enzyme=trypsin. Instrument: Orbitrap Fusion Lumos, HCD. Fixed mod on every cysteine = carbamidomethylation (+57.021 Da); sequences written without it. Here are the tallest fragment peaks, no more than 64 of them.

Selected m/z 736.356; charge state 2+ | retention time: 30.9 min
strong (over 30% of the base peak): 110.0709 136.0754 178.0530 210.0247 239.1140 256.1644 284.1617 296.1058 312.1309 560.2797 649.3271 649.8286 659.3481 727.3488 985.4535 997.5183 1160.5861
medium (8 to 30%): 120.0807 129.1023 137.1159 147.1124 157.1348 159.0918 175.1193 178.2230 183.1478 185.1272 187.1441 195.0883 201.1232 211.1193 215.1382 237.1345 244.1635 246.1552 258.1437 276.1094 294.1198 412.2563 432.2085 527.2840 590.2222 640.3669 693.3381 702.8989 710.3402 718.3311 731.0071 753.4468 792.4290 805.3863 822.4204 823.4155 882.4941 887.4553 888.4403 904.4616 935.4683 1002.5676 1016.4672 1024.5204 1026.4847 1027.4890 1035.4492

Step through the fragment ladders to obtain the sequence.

Precursor neutral mass is 1470.697 Da (m/z 736.356, charge state 2+).

The y ions, taken from the C-terminus, build up from water plus a proton (19.018):
y1 185.1272: +166.1094 = R(+10.01)
y2 256.1644: +71.0372 = A
y 527.2840: +271.1196 = a gap, perhaps D + R
y 640.3669: +113.0829 = L/I
y 753.4468: +113.0799 = L/I
y 882.4941: +129.0473 = E
y 997.5183: +115.0242 = D
y 1160.5861: +163.0678 = Y
Last y ion to MH+: 311.12 = residues left unassigned

From a start of one proton (1.007), the b ions read from the N-terminal end:
b 312.1309: +311.1236 = residues left unassigned
b 590.2222: +278.0913 = a gap, perhaps D + Y, or F + M, or M + M(+15.99)
b 1016.4672: +426.2450 = residues left unassigned

Joining the ladders at b 1016.4672 and y 527.2840: 71.04 = A
Joining the ladders at b 1016.4672 and y 256.1644: 200.08 = a gap, perhaps A + E

From these steps alone: {311.1236}YDELLA{200.08}AR(+10.01). Any L could be I.

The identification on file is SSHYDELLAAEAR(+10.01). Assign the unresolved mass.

311.1236: SSH, 311.123 by calculation
200.08: AE, 200.080 by calculation
Total: 1470.698 Da calculated, 1470.697 Da from the precursor.

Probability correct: 99%
Fragment matches: immonium H at 110.07; immonium Y at 136.08; y1 at 185.13; y2 at 256.16; b3-H2O at 294.12; b3 at 312.13; y5 at 527.28; b5 at 590.22; y6 at 640.37; y11++ at 649.33; y11++ isotope at 649.83; p-H2O++ at 727.35; y7 at 753.45; y8 at 882.49; y9 at 997.52; b9 at 1016.47; y10 at 1160.59